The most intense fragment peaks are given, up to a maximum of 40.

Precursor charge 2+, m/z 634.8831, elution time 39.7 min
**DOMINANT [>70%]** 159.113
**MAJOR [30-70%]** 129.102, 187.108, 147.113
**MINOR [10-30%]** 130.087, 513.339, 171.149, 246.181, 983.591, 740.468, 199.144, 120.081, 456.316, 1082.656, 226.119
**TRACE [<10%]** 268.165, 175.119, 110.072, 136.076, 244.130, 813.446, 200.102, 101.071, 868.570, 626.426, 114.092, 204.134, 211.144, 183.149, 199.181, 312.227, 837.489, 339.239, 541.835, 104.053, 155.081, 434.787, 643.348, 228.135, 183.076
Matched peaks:
y1 +K	147.113
y2 +V	246.181
y4 +PL	456.316
y5 +G	513.339
y6 +L	626.426
y7 +N	740.468
y8 +K	868.570
y8 2+	434.787
y9 +D	983.591
y10 +V	1082.656
y10 2+	541.835
b2 +SV	187.108
b6	643.348
b8 +LG	813.446
y1-H2O	129.102
y1-NH3	130.087
b3-H2O	268.165
a2	159.113
int. GP	155.081
int. VV-CO	171.149
int. PL-CO	183.149
int. VV	199.144
int. PL	211.144
int. NL	228.135
int. DK	244.130
First choice: SVVDKNLGPLVK
P(correct): 0.99
Modified residues: none; Precursor error: +1.3 ppm; Matched intensity: 83%; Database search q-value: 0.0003

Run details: The analysed material came from Arabidopsis thaliana. The sample: strain: Col-0; material: roots; treatment: naphthyl acetic acid; dose: 5 µM; time: 3 days after treatment (17 days growth); medium: 0.3x Murashige and Skoog, 1% sucrose, liquid; extract: anti-GFP co-immunoprecipitation of crosslinked microsomes. Proteins were digested with trypsin. Spectrometer: Q Exactive.